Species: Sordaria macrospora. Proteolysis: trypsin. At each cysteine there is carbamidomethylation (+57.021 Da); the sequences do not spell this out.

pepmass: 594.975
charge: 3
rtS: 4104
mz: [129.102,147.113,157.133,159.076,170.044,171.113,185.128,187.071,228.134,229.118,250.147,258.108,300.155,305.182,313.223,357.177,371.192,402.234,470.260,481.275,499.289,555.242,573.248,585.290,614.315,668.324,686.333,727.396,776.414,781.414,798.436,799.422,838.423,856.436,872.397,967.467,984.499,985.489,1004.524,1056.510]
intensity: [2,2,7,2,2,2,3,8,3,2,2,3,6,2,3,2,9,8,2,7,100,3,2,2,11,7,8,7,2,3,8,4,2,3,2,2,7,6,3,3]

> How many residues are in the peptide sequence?
18 residues in total.

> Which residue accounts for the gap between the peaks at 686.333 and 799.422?
The gap amounts to 113.089; the matching residue is leucine or isoleucine (L/I) at residue mass 113.084.

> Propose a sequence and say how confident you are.
IGGIEDTLGEALDPPSAK
ID confidence: 99%

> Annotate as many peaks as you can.
- y1-H2O, 129.102
- y1, 147.113
- int(AL-CO), 157.133
- int(SA), 159.076
- b2, 171.113
- int(AL), 185.128
- int(GE), 187.071
- b3, 228.134
- int(LD), 229.118
- y5++, 250.147
- int(GEA), 258.108
- int(GIE), 300.155
- y3, 305.182
- int(GGIE), 357.177
- int(LGEA), 371.192
- y4, 402.234
- b5, 470.260
- y5-H2O, 481.275
- y5, 499.289
- b6, 585.290
- y6, 614.315
- b7-H2O, 668.324
- b7, 686.333
- y7, 727.396
- b8-H2O, 781.414
- y8, 798.436
- b8, 799.422
- b9-H2O, 838.423
- b9, 856.436
- b10-H2O, 967.467
- y10, 984.499
- b10, 985.489
- b11, 1056.510

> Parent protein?
RNA helicase (SMACR_07645, A0A8S8ZWU4), residues 1116 to 1133.

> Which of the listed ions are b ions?
b2, b3, b5, b6, b7, b8, b9, b10 and b11.

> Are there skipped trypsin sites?
No site was missed.